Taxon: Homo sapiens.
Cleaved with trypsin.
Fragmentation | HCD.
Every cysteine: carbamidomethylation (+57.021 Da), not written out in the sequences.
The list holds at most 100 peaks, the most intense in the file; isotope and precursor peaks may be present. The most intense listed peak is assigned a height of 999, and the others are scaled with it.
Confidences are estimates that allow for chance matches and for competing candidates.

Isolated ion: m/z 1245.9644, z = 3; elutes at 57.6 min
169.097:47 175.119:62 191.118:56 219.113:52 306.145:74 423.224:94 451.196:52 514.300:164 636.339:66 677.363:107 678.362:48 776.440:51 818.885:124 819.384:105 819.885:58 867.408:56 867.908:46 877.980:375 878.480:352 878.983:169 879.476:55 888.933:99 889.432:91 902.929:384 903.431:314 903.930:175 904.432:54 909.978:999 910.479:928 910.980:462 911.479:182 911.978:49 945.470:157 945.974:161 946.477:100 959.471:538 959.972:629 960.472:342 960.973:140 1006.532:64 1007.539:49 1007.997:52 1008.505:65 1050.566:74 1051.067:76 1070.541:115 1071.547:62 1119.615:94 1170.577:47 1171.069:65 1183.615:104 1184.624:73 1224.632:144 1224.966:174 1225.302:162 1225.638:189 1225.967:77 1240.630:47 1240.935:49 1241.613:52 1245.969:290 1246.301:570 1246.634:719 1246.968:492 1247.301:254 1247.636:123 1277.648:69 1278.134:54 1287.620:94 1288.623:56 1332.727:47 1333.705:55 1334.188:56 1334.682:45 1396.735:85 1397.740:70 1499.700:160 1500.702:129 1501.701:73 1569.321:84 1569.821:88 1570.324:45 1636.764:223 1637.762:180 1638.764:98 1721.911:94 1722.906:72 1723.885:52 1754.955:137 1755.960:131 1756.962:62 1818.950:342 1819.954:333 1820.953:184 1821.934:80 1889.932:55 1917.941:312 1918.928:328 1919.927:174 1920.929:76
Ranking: {"AFSYMGFEVVRPDHPALPPLDNVIFM[Oxidation]VYPLER": "99%"}
Modifications: oxidation on M26
Elemental formula: C175H259N41O46S2
Bond coverage: 15 of 31
Source protein: Ornithine decarboxylase antizyme 3 (OAZ3, Q9UMX2)
Residues: 194-225
Protein's organism: Homo sapiens
Observed mass: 3734.871 Da
Order not shown by the fragments: A1-F2, Y4-R11, P12-D13, P19-D21, N22-V23, F25-V27, P29-E31
Assignments:
y1: 175.119
y4: 514.300
y5: 677.363
y8: 1070.541
y9: 1183.615
y11: 1396.735
y14: 1721.911
y15: 1818.950
y15++: 909.978
y18++: 1050.566
b2: 219.113
b3: 306.145
b11: 1287.620
b13: 1499.700
b14: 1636.764
b14++: 818.885
b15++: 867.408
b16++: 902.929
b17: 1917.941
b17++: 959.471
b18++: 1007.997
b21++: 1170.577
y8-CH4SO: 1006.532
y9-CH4SO: 1119.615
y11-CH4SO: 1332.727
y15-CH4SO: 1754.955
y15-CH4SO++: 877.980
b4-H2O: 451.196
a2: 191.118
a17: 1889.932
precursor-CH4SO+++: 1224.632
precursor+++: 1245.969
internal-PA: 169.097
internal-PPLD: 423.224
internal-PPLDNV: 636.339
y5 iso1: 678.362
b14++ iso1: 819.384
b14++ iso2: 819.885
b15++ iso1: 867.908
y15-CH4SO++ iso1: 878.480
y15-CH4SO++ iso2: 878.983
b16++ iso1: 903.431
b16++ iso2: 903.930
b16++ iso3: 904.432
y15++ iso1: 910.479
y15++ iso2: 910.980
y15++ iso3: 911.479
b17++ iso1: 959.972
b17++ iso2: 960.472
b17++ iso3: 960.973
y8-CH4SO iso1: 1007.539
b18++ iso1: 1008.505
y18++ iso1: 1051.067
y8 iso1: 1071.547
b21++ iso1: 1171.069
y9 iso1: 1184.624
precursor-CH4SO+++ iso1: 1224.966
precursor-CH4SO+++ iso2: 1225.302
precursor-CH4SO+++ iso3: 1225.638
precursor+++ iso1: 1246.301
precursor+++ iso2: 1246.634
precursor+++ iso3: 1246.968
b11 iso1: 1288.623
y11 iso1: 1397.740
b13 iso1: 1500.702
b13 iso2: 1501.701
b14 iso1: 1637.762
b14 iso2: 1638.764
y14 iso1: 1722.906
y15-CH4SO iso1: 1755.960
y15-CH4SO iso2: 1756.962
y15 iso1: 1819.954
y15 iso2: 1820.953